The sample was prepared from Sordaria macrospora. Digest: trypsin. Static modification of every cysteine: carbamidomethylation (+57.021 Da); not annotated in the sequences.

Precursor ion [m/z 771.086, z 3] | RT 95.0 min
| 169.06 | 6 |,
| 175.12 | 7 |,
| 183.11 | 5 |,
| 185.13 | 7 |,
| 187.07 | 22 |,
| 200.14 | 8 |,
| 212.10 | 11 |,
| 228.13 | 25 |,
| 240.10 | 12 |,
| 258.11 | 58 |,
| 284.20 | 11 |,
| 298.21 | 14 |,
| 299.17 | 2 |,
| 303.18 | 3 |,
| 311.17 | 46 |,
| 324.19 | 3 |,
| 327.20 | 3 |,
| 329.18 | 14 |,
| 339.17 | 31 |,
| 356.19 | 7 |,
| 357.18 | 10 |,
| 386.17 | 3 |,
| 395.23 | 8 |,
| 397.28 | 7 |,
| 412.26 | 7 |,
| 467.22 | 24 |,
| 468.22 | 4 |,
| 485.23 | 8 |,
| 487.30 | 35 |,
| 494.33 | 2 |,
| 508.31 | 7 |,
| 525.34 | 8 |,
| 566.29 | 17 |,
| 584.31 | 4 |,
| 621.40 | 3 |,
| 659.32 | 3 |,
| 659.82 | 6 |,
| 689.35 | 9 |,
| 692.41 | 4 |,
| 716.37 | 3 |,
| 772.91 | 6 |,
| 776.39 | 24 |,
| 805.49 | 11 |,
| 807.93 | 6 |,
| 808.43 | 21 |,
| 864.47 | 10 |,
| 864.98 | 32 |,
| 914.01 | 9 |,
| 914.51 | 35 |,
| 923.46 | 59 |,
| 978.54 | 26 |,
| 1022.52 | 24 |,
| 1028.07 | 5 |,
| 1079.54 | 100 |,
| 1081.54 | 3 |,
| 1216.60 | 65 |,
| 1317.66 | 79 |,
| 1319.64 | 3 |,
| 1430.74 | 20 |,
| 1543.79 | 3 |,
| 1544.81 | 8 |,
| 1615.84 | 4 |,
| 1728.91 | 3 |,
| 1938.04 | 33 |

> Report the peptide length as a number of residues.
22 amino acid residues.

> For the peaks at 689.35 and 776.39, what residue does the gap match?
A difference of 87.04 is observed; it matches serine (S), residue mass 87.03.

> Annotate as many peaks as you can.
  175.12 y1
  303.18 y2
  487.30 y4
  689.35 y6
  776.39 y7
  923.46 y8
  1022.52 y9
  1079.54 y10
  1216.60 y11
  1317.66 y12
  659.32 y12(2+)
  1430.74 y13
  807.93 y15(2+)
  864.47 y16(2+)
  914.01 y17(2+)
  187.07 b2
  258.11 b3
  357.18 b4
  485.23 b5
  584.31 b6
  1938.04 y18-NH3
  169.06 b2-H2O
  240.10 b3-H2O
  339.17 b4-H2O
  467.22 b5-H2O
  566.29 b6-H2O
  329.18 a4
  185.13 int(IA)
  200.14 int(VQ-CO)
  228.13 int(VQ)
  284.20 int(VIA)
  298.21 int(IAL)
  299.17 int(AVQ)
  327.20 int(VQV)
  356.19 int(GAVQ)
  397.28 int(VIAL)
  412.26 int(QVIA)

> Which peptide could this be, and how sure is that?
EGAVQVIALITHGVFSSDAIQR - firm

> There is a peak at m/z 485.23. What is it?
The signal at m/z 485.23 corresponds to b5, namely the first 5 residues (EGAVQ), charge 1+.